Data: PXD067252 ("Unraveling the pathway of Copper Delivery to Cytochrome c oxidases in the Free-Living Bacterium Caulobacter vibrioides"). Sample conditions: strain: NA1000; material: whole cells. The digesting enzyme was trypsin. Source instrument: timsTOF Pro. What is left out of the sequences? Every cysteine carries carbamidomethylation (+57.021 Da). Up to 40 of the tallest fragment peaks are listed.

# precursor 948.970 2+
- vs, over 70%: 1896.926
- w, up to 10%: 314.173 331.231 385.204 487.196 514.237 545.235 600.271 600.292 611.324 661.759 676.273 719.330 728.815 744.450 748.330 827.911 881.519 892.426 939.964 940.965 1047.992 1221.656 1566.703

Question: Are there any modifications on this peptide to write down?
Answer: No.

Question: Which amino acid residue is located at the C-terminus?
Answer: That is lysine (K).

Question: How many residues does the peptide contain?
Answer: 18 amino acid residues.

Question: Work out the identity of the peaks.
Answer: 331.231 = y3, 744.450 = y8, 881.519 = y9, 1221.656 = y12, 611.324 = y12++, 827.911 = y16++, 892.426 = y17++, 314.173 = b3, 385.204 = b4, 545.235 = b5, 676.273 = b6, 1566.703 = b15, 939.964 = prec-H2O++, 1896.926 = prec

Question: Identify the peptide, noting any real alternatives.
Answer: LEAACMPENHASAALLAK, probability 0.99

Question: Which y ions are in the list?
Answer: y3, y8, y9, y12, y16 and y17.

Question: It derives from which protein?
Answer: Ribosomal-protein-S5-alanine acetyltransferase (CCNA_03508, A0A0H3CF45), residues 144 to 161.

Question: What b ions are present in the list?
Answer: b3, b4, b5, b6 and b15.

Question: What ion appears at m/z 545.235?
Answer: Identity of m/z 545.235: b5 - the first 5 residues (LEAAC), charge 1+.